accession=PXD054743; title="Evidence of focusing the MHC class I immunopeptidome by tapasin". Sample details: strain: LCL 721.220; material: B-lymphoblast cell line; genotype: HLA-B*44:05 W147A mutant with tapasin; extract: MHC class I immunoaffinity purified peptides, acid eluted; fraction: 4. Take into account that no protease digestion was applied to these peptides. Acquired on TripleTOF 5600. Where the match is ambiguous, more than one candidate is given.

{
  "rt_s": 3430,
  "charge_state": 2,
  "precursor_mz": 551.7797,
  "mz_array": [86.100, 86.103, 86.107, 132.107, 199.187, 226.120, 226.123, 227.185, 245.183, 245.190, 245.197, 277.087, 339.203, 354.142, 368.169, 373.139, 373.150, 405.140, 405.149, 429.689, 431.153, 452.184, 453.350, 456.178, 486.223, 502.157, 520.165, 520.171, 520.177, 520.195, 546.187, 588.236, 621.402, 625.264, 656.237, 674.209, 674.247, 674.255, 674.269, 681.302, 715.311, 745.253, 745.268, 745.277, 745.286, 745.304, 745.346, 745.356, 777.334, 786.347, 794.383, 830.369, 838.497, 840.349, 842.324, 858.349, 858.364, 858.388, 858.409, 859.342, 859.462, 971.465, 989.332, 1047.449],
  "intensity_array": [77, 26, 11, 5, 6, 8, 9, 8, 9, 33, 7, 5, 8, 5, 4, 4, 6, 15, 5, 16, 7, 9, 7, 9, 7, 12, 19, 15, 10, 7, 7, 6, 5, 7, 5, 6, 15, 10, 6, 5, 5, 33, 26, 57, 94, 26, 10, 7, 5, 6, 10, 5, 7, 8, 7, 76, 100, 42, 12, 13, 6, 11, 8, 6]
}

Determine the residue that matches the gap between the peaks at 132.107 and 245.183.
The interval measures 113.076 and matches leucine or isoleucine (L/I), residue mass 113.084.

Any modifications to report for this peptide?
Yes. Reportable: oxidation on M1.

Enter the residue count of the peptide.
It contains 10 residues.

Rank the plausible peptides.
1. M[Oxidation]EQDPGALLL	99%

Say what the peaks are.
132.107 y1; 245.183 y2; 277.087 b2; 405.140 b3; 520.171 b4; 674.247 b6; 745.286 b7; 858.364 b8; 971.465 b9; 456.178 b4-CH4SO; 502.157 b4-H2O; 656.237 b6-H2O; 840.349 b8-H2O; 830.369 a8; 226.120 int PGA; 339.203 int PGAL; 373.139 int EQD

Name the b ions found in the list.
b2, b3, b4, b6, b7, b8 and b9.